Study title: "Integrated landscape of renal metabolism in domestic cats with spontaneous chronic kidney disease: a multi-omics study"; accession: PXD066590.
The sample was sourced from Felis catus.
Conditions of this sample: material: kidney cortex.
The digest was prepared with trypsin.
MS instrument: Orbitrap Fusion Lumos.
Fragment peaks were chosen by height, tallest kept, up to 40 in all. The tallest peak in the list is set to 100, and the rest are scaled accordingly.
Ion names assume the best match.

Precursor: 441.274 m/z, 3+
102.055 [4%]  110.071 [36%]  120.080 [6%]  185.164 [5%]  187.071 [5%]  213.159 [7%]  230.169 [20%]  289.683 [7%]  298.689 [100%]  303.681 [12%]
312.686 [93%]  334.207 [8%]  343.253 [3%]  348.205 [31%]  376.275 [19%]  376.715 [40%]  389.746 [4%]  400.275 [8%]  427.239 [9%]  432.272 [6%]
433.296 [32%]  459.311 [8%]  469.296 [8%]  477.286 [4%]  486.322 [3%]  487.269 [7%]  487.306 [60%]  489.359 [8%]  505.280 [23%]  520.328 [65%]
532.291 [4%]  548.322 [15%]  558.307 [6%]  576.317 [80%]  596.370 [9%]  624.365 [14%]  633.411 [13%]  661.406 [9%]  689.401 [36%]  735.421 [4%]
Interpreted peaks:
376.28 → y_1 +K(tmt)
433.30 → y_2 +G
520.33 → y_3 +S
633.41 → y_4 +I
505.28 → b_3 +(tmt)-SST
576.32 → b_4 +A
689.40 → b_5 +I
487.27 → b_3-H2O
558.31 → b_4-H2O
477.29 → a_3
548.32 → a_4
661.41 → prec++
230.17 → cleaved tag
Top hit: (tmt)-SSTAIISGK(tmt), almost certain
Modified residues: a TMT 6/10/11-plex tag on the N-terminus and a TMT 6/10/11-plex tag on K9
Calculated mass: 1320.8019 Da
Intensity explained: 40%
Protein's organism: Felis catus
Precursor neutral mass: 1320.800 Da
Order not fixed by the main ion series: S1-T3